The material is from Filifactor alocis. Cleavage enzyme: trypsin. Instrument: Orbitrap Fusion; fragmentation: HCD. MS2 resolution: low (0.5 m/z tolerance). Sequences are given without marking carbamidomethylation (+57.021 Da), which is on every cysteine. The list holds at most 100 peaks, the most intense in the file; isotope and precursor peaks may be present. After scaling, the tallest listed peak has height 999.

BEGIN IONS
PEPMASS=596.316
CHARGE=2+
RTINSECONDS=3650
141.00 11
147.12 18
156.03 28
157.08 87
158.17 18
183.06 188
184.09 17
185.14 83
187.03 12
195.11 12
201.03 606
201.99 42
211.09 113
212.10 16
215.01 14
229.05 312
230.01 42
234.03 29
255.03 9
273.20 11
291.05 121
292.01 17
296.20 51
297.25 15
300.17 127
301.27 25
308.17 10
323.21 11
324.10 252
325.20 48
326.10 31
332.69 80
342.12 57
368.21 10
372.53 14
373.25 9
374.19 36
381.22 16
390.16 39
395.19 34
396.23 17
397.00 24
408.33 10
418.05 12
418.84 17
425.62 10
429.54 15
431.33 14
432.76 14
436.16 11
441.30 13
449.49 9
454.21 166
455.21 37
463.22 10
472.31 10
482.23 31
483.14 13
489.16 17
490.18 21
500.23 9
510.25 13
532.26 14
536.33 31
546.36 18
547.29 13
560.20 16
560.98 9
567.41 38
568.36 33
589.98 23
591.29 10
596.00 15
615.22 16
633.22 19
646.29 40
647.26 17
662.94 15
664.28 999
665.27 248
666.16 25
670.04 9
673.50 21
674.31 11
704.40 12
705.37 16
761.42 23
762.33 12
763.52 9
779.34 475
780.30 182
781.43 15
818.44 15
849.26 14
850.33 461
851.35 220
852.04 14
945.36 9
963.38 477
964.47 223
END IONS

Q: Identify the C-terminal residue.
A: K = lysine.

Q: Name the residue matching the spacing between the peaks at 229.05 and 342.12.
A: Difference 113.07, in line with leucine or isoleucine (L/I) (residue mass 113.08).

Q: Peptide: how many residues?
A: The peptide is 11 residues long.

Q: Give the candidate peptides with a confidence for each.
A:
1) EVLADPLYGSK: 0.99

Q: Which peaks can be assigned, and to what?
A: 664.28 (y6), 201.03 (a2), 963.38 (y9), 779.34 (y7), 850.33 (y8), 229.05 (b2), 324.10 (b3-H2O), 665.27 (y6 M+1), 964.47 (y9 M+1), 851.35 (y8 M+1), 780.30 (y7 M+1), 454.21 (y4), 291.05 (y3), 211.09 (b2-H2O), 332.69 (y6²⁺), 342.12 (b3), 646.29 (y6-H2O), 390.16 (y7²⁺), 455.21 (y4 M+1), 395.19 (b4-H2O), 482.23 (y9²⁺), 234.03 (y2), 761.42 (y7-H2O)

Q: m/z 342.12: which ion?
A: That peak, m/z 342.12, is b3: the first 3 residues (EVL), charge 1+.